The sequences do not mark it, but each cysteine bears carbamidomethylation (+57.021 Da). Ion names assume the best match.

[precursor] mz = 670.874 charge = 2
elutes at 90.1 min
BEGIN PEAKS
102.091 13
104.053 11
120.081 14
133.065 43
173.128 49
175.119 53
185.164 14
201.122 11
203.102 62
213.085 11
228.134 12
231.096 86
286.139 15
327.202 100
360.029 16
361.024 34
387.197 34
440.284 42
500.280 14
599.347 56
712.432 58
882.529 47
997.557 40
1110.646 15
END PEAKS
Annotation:
ion	m/z
y1	175.119
a2	203.102
b2-H2O	213.085
b2	231.096
int(LDG)	286.139
y3	387.197
y4	500.280
y5	599.347
y6	712.432
y8	882.529
y9	997.557
y10	1110.646
ID: TELDGLIVLPDR
Estimated confidence: 99%
Molecular formula: C59H101N15O20 | Intensity explained: 58% | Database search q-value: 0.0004 | Stretches of unproven order: T1-E2, G5-L6, P10-D11

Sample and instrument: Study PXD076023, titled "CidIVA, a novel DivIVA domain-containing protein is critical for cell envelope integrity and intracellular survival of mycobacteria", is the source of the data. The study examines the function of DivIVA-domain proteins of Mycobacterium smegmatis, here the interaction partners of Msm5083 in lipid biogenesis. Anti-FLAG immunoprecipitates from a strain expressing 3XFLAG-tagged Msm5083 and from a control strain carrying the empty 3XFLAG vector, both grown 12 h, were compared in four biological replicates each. Digestion enzyme: trypsin. Instrument used: orbitrap. Fragmentation used: HCD.